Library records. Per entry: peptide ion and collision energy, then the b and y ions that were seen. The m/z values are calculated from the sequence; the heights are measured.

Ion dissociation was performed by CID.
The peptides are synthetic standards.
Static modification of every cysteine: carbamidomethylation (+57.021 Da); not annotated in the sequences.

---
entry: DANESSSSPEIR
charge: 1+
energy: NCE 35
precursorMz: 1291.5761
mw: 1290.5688
ions:
- [514.298, 4.0, "y4"]
- [601.330, 2.0, "y5"]
- [688.362, 2.0, "y6"]
- [775.394, 2.0, "y7"]
- [862.427, 25.0, "y8"]
- [991.469, 3.0, "y9"]
- [1105.512, 3.0, "y10"]
- [1176.549, 100.0, "y11"]

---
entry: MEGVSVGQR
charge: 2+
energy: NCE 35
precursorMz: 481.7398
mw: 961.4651
ions:
- [175.119, 2.0, "y1"]
- [261.090, 43.0, "b2"]
- [303.178, 2.0, "y2"]
- [318.112, 15.0, "b3"]
- [360.199, 33.0, "y3"]
- [416.220, 4.0, "y8^2"]
- [417.180, 33.0, "b4"]
- [459.267, 16.0, "y4"]
- [504.212, 3.0, "b5"]
- [546.299, 100.0, "y5"]
- [603.281, 6.0, "b6"]
- [645.368, 7.0, "y6"]
- [702.389, 96.0, "y7"]
- [788.361, 1.0, "b8"]
- [831.432, 11.0, "y8"]

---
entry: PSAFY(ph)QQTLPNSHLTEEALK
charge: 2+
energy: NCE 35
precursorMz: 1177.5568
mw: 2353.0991
ions:
- [403.198, 1.0, "b4"]
- [589.319, 1.0, "y5"]
- [619.822, 2.0, "y11^2"]
- [646.227, 7.0, "b5"]
- [690.367, 4.0, "y6"]
- [774.286, 5.0, "b6"]
- [790.918, 2.0, "y14^2"]
- [803.451, 5.0, "y7"]
- [832.877, 2.0, "b14^2"]
- [854.947, 2.0, "y15^2"]
- [902.344, 7.0, "b7"]
- [940.510, 2.0, "y8"]
- [947.922, 3.0, "b16^2"]
- [976.462, 5.0, "y16^2"]
- [1003.392, 5.0, "b8"]
- [1012.443, 9.0, "b17^2"]
- [1027.542, 7.0, "y9"]
- [1047.962, 7.0, "b18^2"]
- [1049.996, 6.0, "y17^2"]
- [1085.514, 11.0, "y18^2"]
- [1104.504, 15.0, "b19^2"]
- [1116.476, 15.0, "b9"]
- [1129.031, 81.0, "y19^2"]
- [1141.585, 7.0, "y10"]
- [1238.638, 100.0, "y11"]
- [1351.722, 13.0, "y12"]
- [1452.769, 10.0, "y13"]
- [1551.663, 1.0, "b13"]
- [1580.828, 4.0, "y14"]
- [1664.747, 3.0, "b14"]
- [1708.886, 3.0, "y15"]
- [1894.837, 2.0, "b16"]

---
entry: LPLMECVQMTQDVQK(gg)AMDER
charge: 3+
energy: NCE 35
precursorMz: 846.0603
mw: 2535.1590
ions:
- [275.618, 2.0, "y4^2"]
- [304.162, 83.7, "y2"]
- [311.137, 14.3, "y5^2"]
- [324.228, 8.2, "b3"]
- [419.188, 26.5, "y3"]
- [432.206, 12.2, "y6^2"]
- [455.269, 28.6, "b4"]
- [496.235, 12.2, "y7^2"]
- [545.769, 38.8, "y8^2"]
- [550.229, 38.8, "y4"]
- [584.311, 26.5, "b5"]
- [603.283, 36.7, "y9^2"]
- [621.266, 91.8, "y5"]
- [667.312, 28.6, "y10^2"]
- [717.836, 65.3, "y11^2"]
- [744.342, 32.7, "b6"]
- [783.356, 36.7, "y12^2"]
- [863.404, 51.0, "y6"]
- [896.919, 16.3, "y14^2"]
- [958.457, 26.5, "b15^2"]
- [971.469, 44.9, "b8"]
- [976.935, 63.3, "y15^2"]
- [991.463, 67.4, "y7"]
- [993.976, 22.4, "b16^2"]
- [1041.456, 53.1, "y16^2"]
- [1059.496, 20.4, "b17^2"]
- [1090.531, 38.8, "y8"]
- [1102.509, 61.2, "b9"]
- [1106.976, 81.6, "y17^2"]
- [1117.010, 100.0, "b18^2"]
- [1163.518, 49.0, "y18^2"]
- [1181.531, 14.3, "b19^2"]
- [1203.557, 24.5, "b10"]
- [1205.558, 28.6, "y9"]
- [1212.045, 22.4, "y19^2"]
- [1331.616, 10.2, "b11"]
- [1333.616, 14.3, "y10"]
- [1434.664, 10.2, "y11"]
- [1446.643, 26.5, "b12"]
- [1545.711, 12.2, "b13"]
- [1565.705, 4.1, "y12"]
- [1673.770, 10.2, "b14"]

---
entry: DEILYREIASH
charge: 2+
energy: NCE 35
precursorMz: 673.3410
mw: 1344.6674
ions:
- [243.109, 17.0, "y2"]
- [245.077, 19.0, "b2"]
- [314.146, 19.0, "y3"]
- [356.690, 1.0, "y6^2"]
- [358.161, 19.0, "b3"]
- [427.230, 11.0, "y4"]
- [438.222, 4.0, "y7^2"]
- [460.230, 2.0, "b7^2"]
- [471.245, 10.0, "b4"]
- [494.764, 21.0, "y8^2"]
- [516.772, 2.0, "b8^2"]
- [551.306, 63.0, "y9^2"]
- [552.290, 7.0, "b9^2"]
- [556.273, 13.0, "y5"]
- [595.806, 3.0, "b10^2"]
- [615.828, 75.0, "y10^2"]
- [634.308, 5.0, "b5"]
- [712.374, 19.0, "y6"]
- [790.409, 10.0, "b6"]
- [875.437, 54.0, "y7"]
- [919.452, 21.0, "b7"]
- [988.521, 40.0, "y8"]
- [1032.536, 60.0, "b8"]
- [1101.605, 7.0, "y9"]
- [1103.573, 90.0, "b9"]
- [1190.605, 100.0, "b10"]

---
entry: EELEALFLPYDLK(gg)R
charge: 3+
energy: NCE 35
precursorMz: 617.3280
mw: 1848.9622
ions:
- [259.092, 1.0, "b2"]
- [404.719, 2.0, "y5^2"]
- [417.257, 4.0, "y2"]
- [453.246, 81.0, "y6^2"]
- [509.788, 57.0, "y7^2"]
- [530.341, 3.0, "y3"]
- [583.322, 63.0, "y8^2"]
- [639.864, 54.0, "y9^2"]
- [645.368, 5.0, "y4"]
- [675.382, 100.0, "y10^2"]
- [685.340, 1.0, "b6"]
- [739.904, 56.0, "y11^2"]
- [796.446, 26.0, "y12^2"]
- [808.431, 4.0, "y5"]
- [832.409, 8.0, "b7"]
- [905.484, 25.0, "y6"]
- [945.493, 4.0, "b8"]
- [1018.568, 2.0, "y7"]

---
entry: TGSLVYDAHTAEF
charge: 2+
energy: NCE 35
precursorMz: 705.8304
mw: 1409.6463
ions:
- [246.108, 2.0, "b3"]
- [295.129, 6.0, "y2"]
- [359.193, 7.0, "b4"]
- [458.261, 28.0, "b5"]
- [467.214, 4.0, "y4"]
- [477.204, 1.0, "y8^2"]
- [523.251, 5.0, "b10^2"]
- [526.738, 4.0, "y9^2"]
- [558.770, 12.0, "b11^2"]
- [583.280, 2.0, "y10^2"]
- [604.273, 10.0, "y5"]
- [621.324, 10.0, "b6"]
- [623.291, 100.0, "b12^2"]
- [626.796, 5.0, "y11^2"]
- [675.310, 17.0, "y6"]
- [736.351, 5.0, "b7"]
- [790.337, 19.0, "y7"]
- [807.388, 4.0, "b8"]
- [944.447, 9.0, "b9"]
- [953.400, 98.0, "y8"]
- [1045.495, 2.0, "b10"]
- [1052.468, 27.0, "y9"]
- [1116.532, 37.0, "b11"]
- [1165.552, 5.0, "y10"]
- [1245.575, 9.0, "b12"]